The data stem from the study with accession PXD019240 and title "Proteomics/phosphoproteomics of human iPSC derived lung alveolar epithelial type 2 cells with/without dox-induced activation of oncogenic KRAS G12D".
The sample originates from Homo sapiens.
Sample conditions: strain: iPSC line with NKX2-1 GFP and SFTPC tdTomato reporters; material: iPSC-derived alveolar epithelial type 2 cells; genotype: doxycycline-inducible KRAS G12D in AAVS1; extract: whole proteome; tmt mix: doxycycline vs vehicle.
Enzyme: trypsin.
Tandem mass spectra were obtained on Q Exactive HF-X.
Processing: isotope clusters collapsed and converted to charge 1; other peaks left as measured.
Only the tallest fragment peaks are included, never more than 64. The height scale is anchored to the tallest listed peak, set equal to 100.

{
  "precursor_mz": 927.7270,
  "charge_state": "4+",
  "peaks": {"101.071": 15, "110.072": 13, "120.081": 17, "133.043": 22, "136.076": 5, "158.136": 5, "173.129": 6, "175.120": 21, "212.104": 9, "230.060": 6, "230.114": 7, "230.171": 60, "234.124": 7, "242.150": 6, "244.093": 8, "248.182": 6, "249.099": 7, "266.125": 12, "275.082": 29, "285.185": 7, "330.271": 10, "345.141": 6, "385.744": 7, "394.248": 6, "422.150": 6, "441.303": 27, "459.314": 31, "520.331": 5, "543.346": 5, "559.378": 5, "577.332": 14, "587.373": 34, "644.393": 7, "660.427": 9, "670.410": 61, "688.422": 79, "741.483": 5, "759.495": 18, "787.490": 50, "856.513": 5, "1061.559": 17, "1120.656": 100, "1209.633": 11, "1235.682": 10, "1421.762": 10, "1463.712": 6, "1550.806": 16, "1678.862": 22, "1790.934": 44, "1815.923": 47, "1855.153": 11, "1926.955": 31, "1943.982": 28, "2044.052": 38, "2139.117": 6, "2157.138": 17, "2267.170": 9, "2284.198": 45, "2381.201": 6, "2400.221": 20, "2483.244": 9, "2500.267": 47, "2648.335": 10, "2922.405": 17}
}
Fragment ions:
| m/z | ion |
|---|---|
| 1120.656 | y8 |
| 688.422 | b4 |
| 670.410 | b4-H2O |
| 230.171 | whole tag |
| 787.490 | b5 |
| 2500.267 | y20 |
| 1815.923 | y13 |
| 2284.198 | y18 |
| 587.373 | b3 |
| 1926.955 | y14-NH3 |
| 459.314 | b2 |
| 275.082 | internal C(cam)N |
| 1943.982 | y14 |
| 441.303 | b2-H2O |
| 133.043 | Imm-C(cam) |
| 1678.862 | y12 |
| 175.120 | y1 |
| 759.495 | a5 |
| 1061.559 | b7 |
| 120.081 | Imm-F |
| 1550.806 | y11 |
| 101.071 | Imm-Q |
| 577.332 | y5 |
| 110.072 | Imm-H |
| 266.125 | internal QH |
| 1235.682 | y9 |
| 1421.762 | y10 |
| 330.271 | a1 |
| 212.104 | internal TQ-H2O |
| 2483.244 | y20-NH3 |
| 660.427 | a4 |
| 2267.170 | y18-NH3 |
| 244.093 | internal DGA |
| 230.114 | internal TQ |
| 285.185 | b3-H2O++ |
| 2381.201 | y19-H2O |
| 422.150 | internal C(cam)NF |
| 2139.117 | y16-NH3 |
| 1463.712 | b11-H2O |
| 345.141 | internal TDGA |
| 242.150 | internal GAL |
| 394.248 | b5++ |
| 559.378 | a3 |
Top candidate: (tmt)-KTQTVC(cam)NFTDGALVQHQEWDGK(tmt)ESTITR - favoured; or K(tmt)TQTVC(cam)NFTDGALVQHQEWDGK(tmt)ESTITR - outside chance
Positional isomers that this scan does not fully resolve.